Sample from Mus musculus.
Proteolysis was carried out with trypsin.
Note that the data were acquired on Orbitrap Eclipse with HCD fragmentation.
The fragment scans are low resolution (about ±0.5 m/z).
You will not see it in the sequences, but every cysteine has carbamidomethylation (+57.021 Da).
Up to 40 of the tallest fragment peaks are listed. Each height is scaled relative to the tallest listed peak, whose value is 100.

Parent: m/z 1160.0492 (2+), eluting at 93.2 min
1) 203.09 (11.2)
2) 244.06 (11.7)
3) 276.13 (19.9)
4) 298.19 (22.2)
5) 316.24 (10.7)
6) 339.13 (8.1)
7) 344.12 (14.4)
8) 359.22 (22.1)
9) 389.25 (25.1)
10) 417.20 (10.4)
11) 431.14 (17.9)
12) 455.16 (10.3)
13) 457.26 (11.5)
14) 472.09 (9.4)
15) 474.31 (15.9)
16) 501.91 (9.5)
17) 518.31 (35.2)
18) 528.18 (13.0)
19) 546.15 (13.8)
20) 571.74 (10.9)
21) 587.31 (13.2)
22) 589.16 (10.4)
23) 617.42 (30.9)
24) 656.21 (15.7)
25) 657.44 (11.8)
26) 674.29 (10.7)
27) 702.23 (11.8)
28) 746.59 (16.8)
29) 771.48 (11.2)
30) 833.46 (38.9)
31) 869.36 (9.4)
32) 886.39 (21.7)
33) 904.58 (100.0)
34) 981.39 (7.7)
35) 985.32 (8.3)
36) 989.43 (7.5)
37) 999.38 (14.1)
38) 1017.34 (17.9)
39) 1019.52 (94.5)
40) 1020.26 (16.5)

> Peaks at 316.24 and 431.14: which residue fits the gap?
The spacing comes out at 114.90. That corresponds to aspartate (D), residue mass 115.03.

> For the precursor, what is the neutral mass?
In daltons, 2318.084, from (m/z − 1.00728) × 2.

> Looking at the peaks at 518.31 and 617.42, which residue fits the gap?
The spacing comes out at 99.11. That corresponds to valine (V), residue mass 99.07.

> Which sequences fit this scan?
DSLDDQDDLLGLDASEVELTR (prob. 99%)

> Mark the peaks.
y2 +TR	276.13
y3 +L	389.25
y4 +E	518.31
y5 +V	617.42
y6 +E	746.59
y7 +S	833.46
y8 +A	904.58
y9 +D	1019.52
b2 +DS	203.09
b3 +L	316.24
b4 +D	431.14
b5 +D	546.15
b6 +Q	674.29
b9 +DDL	1017.34
b3-H2O	298.19
b5-H2O	528.18
b6-H2O	656.21
b7-H2O	771.48
b9-H2O	999.38
a9	989.43
b8-H2O or y8-H2O	886.39

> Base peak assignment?
Identity of m/z 904.58: y8 - the last 8 residues (ASEVELTR), charge 1+.

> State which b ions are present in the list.
b2, b3, b4, b5, b6 and b9.

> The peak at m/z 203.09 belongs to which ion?
m/z 203.09, ion b2, the first 2 residues (DS), charge 1+.